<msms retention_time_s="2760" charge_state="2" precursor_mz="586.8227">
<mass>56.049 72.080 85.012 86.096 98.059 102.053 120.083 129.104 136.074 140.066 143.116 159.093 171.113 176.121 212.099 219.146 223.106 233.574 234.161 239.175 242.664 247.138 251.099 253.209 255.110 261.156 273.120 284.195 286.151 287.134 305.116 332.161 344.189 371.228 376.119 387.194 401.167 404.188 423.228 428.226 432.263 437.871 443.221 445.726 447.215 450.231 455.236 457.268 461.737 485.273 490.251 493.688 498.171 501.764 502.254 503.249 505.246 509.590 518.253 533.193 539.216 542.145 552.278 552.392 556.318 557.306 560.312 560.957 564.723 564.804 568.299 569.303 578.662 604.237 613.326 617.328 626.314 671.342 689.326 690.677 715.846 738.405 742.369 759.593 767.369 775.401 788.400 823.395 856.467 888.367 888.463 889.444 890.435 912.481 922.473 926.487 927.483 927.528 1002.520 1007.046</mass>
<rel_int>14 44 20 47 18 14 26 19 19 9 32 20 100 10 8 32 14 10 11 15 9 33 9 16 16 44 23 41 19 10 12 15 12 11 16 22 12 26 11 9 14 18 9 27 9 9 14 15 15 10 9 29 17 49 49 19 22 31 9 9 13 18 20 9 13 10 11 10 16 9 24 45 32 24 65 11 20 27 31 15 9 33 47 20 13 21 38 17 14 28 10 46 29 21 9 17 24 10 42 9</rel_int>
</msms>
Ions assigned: y6+ = 556.318, y7+ = 613.326, y8+ = 742.369, y9+ = 889.444, y10+ = 1002.520, y10++ = 501.764, b2+ = 171.113, b3+ = 284.195, b5+ = 560.312, b6+ = 617.328, y4-H2O+ = 344.189, a2+ = 143.116, immonium V = 72.080, immonium L/I = 86.096, immonium E = 102.053, immonium F = 120.083
Putative peptide: AVLFEGPPGTGK - 0.90
Modified residues: none
Explained intensity: 28%
Backbone bonds with an ion: 5 of 11
Protein: Cell division cycle protein 48-like protein (L484_014150, W9R972)
Residues: 352-363
Measured neutral mass: 1171.631 Da
Stretches of unproven order: A1-V2, P7-K12

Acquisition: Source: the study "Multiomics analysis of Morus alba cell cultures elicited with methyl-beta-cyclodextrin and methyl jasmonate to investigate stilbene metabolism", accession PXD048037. The sample material stems from Morus alba. Recorded for this sample: material: suspension culture cells; extract: total protein, phenol extraction, tryptic digest. Protease used: trypsin. Measured on 6550 iFunnel Q-TOF LC/MS (CID).